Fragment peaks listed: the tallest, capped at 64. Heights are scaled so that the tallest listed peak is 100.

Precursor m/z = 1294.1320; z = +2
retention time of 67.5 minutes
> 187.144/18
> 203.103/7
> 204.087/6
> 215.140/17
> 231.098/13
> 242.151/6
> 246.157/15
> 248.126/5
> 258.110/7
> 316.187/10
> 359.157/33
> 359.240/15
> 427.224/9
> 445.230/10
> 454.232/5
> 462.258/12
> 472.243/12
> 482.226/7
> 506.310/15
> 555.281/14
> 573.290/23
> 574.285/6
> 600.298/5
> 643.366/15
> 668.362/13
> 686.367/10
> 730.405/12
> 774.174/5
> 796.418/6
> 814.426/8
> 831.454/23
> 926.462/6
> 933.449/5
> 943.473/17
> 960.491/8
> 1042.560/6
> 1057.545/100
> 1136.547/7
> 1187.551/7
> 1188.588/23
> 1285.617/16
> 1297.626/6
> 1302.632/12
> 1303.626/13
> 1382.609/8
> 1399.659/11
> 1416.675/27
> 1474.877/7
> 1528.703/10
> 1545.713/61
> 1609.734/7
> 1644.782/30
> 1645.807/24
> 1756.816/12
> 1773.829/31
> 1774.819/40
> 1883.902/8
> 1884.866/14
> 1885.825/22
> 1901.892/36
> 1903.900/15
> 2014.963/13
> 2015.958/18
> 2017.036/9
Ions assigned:
- 246.157: y2
- 359.240: y3
- 506.310: y4
- 643.366: y5
- 730.405: y6
- 831.454: y7
- 960.491: y8
- 1057.545: y9
- 1188.588: y10
- 1302.632: y11
- 1416.675: y12
- 1545.713: y13
- 1644.782: y14
- 1773.829: y15
- 1901.892: y16
- 2014.963: y17
- 1136.547: y19++
- 215.140: b2
- 316.187: b3
- 445.230: b4
- 573.290: b5
- 686.367: b6
- 814.426: b7
- 943.473: b8
- 1042.560: b9
- 1285.617: b11
- 1399.659: b12
- 1756.816: b15
- 1528.703: y13-NH3
- 1883.902: y16-H2O
- 1884.866: y16-NH3
- 427.224: b4-H2O
- 555.281: b5-H2O
- 668.362: b6-H2O
- 796.418: b7-H2O
- 926.462: b8-NH3
- 1609.734: b14-H2O
- 187.144: a2
- 203.103: int TE-CO
- 231.098: int TE
- 242.151: int QI
- 258.110: int EQ
- 359.157: int TEQ
- 472.243: int ITEQ
- 1303.626: y11 iso1
- 1774.819: y15 iso1
- 2015.958: y17 iso1
What it could be:
1. TITEQIQEVENNMPETSHFLAR - 99%
Formula: C110H175N31O39S
Precursor mass error: +4.3 ppm
Intensity explained: 84%
Measured neutral mass: 2586.249 Da

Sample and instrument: Proteolytic enzyme: trypsin. These are HCD spectra.